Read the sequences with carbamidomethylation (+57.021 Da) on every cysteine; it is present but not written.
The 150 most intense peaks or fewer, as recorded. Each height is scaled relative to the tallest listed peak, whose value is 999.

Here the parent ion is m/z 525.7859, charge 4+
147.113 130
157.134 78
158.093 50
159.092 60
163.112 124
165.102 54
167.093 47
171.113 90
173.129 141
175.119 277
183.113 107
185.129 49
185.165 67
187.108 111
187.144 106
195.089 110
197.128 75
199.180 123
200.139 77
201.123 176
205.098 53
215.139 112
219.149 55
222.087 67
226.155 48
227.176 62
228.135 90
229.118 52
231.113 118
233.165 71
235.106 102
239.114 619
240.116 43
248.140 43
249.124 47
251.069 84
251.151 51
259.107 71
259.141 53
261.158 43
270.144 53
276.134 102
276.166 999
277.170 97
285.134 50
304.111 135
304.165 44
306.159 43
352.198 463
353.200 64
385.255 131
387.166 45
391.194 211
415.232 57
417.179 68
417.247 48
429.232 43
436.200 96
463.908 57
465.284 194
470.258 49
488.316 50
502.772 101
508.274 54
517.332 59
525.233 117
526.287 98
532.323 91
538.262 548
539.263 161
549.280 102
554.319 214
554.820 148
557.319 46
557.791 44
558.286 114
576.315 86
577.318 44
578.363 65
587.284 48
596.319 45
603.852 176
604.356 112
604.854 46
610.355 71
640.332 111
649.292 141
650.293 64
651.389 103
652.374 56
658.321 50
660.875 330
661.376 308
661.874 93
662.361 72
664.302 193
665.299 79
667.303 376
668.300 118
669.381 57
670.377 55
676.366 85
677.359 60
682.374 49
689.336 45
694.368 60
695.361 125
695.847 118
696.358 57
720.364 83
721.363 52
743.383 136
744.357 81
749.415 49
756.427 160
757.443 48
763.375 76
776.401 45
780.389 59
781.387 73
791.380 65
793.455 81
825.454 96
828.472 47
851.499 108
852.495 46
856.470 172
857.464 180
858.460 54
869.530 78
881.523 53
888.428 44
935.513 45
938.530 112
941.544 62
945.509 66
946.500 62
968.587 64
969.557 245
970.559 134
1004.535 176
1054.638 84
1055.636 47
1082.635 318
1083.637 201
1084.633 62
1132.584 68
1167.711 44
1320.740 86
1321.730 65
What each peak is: y1 = 175.119; y2 = 276.166; y3 = 391.194; y4 = 538.262; y5 = 667.303; y6 = 780.389; b2 = 239.114; b3 = 352.198; b4 = 465.284; b5 = 578.363; b9^2+ = 554.319; b10^2+ = 603.852; b11 = 1320.740; b11^2+ = 660.875; y1-NH3 = 158.093; y2-NH3 = 259.141; y5-H2O = 649.292; b2 13C = 240.116; y2 13C = 277.170; b3 13C = 353.200; y4 13C = 539.263; b9^2+ 13C = 554.820; b10^2+ 13C = 604.356; b10^2+ 13C2 = 604.854; y5-H2O 13C = 650.293; b11^2+ 13C = 661.376; b11^2+ 13C2 = 661.874; y5 13C = 668.300
Peptide: THLLIFRPEVNIEFDTR
Match probability: 0.99
Molecular formula: C96H150N26O27; Precursor error: -0.9 ppm; Matched intensity: 38%; Peptide ends: one end was not made by the enzyme

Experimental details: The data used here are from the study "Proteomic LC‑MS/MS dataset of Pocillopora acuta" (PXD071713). Sample origin: Pocillopora acuta. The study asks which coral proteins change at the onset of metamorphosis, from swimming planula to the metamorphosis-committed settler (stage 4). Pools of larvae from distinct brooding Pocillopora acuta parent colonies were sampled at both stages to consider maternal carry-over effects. Recorded for this sample: material: whole larvae (pool of 10); time: stage 4 settler. The enzyme used for digestion was trypsin. Note that the data were acquired on Q Exactive HF with HCD fragmentation.